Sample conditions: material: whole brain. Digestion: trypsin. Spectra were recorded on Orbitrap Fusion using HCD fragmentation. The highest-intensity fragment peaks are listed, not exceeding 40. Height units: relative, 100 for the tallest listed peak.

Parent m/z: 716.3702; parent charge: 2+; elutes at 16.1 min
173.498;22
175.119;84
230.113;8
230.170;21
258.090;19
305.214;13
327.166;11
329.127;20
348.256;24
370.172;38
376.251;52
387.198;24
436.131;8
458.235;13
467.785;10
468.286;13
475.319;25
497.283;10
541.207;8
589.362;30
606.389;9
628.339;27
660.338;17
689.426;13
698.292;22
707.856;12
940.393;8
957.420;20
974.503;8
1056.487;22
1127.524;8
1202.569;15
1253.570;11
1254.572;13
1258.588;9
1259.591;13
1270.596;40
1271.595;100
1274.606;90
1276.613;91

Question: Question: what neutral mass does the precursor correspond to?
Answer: The neutral mass is 1430.726 Da, from (m/z − 1.00728) × 2.

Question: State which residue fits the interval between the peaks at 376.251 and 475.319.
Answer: Gap of 99.068 observed, consistent with residue mass 99.068 for valine (V).

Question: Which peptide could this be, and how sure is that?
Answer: (tmtpro)-AVNQPC(cam)APDR (prob. 99%)

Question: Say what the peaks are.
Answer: 175.119 [y1], 387.198 [y3], 458.235 [y4], 957.420 [y8], 1056.487 [y9], 376.251 [b1], 475.319 [b2], 589.362 [b3], 974.503 [b6], 370.172 [y3-NH3], 698.292 [y6-NH3], 940.393 [y8-NH3], 348.256 [a1], 707.856 [p-NH3^2], 329.127 [internal-PC(cam)A], 541.207 [internal-PC(cam)APD], 305.214 [tag ion]

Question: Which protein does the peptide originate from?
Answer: von Willebrand factor A domain-containing protein 8 (Vwa8, A0A0G2K3W1), residues 410 to 419.

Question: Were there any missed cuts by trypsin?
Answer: Zero.

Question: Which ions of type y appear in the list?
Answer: y1, y3, y4, y8 and y9.